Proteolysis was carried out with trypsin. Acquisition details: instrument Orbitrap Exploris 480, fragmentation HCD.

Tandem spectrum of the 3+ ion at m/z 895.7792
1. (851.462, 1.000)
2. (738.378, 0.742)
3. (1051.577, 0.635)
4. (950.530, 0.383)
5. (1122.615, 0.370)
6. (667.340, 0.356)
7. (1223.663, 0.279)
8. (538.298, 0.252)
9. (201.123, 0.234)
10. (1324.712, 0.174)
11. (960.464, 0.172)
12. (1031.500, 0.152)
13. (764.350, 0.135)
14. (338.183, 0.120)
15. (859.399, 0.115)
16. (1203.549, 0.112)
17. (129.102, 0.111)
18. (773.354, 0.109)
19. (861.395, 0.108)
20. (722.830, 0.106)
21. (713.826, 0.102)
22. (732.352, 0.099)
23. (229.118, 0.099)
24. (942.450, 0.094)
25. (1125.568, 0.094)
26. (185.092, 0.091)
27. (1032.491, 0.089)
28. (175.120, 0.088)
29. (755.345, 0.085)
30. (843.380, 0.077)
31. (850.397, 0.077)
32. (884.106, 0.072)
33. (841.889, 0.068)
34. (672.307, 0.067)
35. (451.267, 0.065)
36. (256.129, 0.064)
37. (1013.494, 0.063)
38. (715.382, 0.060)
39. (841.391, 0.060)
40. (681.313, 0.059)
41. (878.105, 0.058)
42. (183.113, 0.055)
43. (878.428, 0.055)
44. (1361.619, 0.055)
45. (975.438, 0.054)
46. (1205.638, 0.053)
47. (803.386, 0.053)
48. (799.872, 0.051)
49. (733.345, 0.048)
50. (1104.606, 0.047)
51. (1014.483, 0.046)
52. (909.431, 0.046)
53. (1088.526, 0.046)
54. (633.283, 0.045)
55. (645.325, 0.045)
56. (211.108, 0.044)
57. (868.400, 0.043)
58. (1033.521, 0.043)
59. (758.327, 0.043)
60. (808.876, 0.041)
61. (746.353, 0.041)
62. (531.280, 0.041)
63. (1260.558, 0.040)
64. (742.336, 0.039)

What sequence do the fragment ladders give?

The precursor at m/z 895.7792, charge 3+, has a neutral mass of 2684.316 Da.

In the y series, reading runs from the C-terminus and begins at water plus a proton (19.018):
y1 175.120: +156.102 = R
y2 338.183: +163.063 = Y
y3 451.267: +113.084 = L/I
y4 538.298: +87.031 = S
y5 667.340: +129.042 = E
y6 738.378: +71.038 = A
y7 851.462: +113.084 = L/I
y8 950.530: +99.068 = V
y9 1051.577: +101.047 = T
y10 1122.615: +71.038 = A
y11 1223.663: +101.048 = T
y12 1324.712: +101.049 = T
From the last y ion to the whole peptide (MH+): 1360.61 = an unassigned stretch

b series, N-terminal residue first, counted from a proton (1.007):
b2 229.118: +228.111 = a gap, perhaps D + L/I, or E + V, or M + P
b 531.280: +302.162 = an unassigned stretch
b 861.395: +330.115 = an unassigned stretch
b 960.464: +99.069 = V
b 1031.500: +71.036 = A
b 1088.526: +57.026 = G
b 1203.549: +115.023 = D
b 1361.619: +158.070 = a gap, perhaps A + S, or G + T

Sequence with mass gaps: [228.111][302.162][330.115]VAGD[158.070]TTATVLAESLYR. L stands for leucine or isoleucine, which have the same mass.

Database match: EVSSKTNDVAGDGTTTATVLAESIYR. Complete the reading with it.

EV accounts for the 228.111 gap (calc. 228.111).
SSK accounts for the 302.162 gap (calc. 302.159).
TND accounts for the 330.115 gap (calc. 330.118).
GT accounts for the 158.070 gap (calc. 158.069).
Whole peptide: calculated 2684.314 Da, measured 2684.316.

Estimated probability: 0.99
Identified fragments: y1 175.120, a2 201.123, b2-18 211.108, b2 229.118, y2 338.183, y3 451.267, b5 531.280, y4 538.298, y5 667.340, b14-18^2 672.307, b14^2 681.313, b15-18^2 722.830, y6 738.378, b16-18^2 773.354, b17-18^2 808.876, b8-18 843.380, y7 851.462, b18-18^2 859.399, b8 861.395, b18^2 868.400, b19-17^2 909.431, b9-18 942.450, y8 950.530, b9 960.464, b10-18 1013.494, b10-17 1014.483, b10 1031.500, y9 1051.577, b11 1088.526, y10-18 1104.606, y10 1122.615, b12 1203.549, y11 1223.663, y12 1324.712, b14 1361.619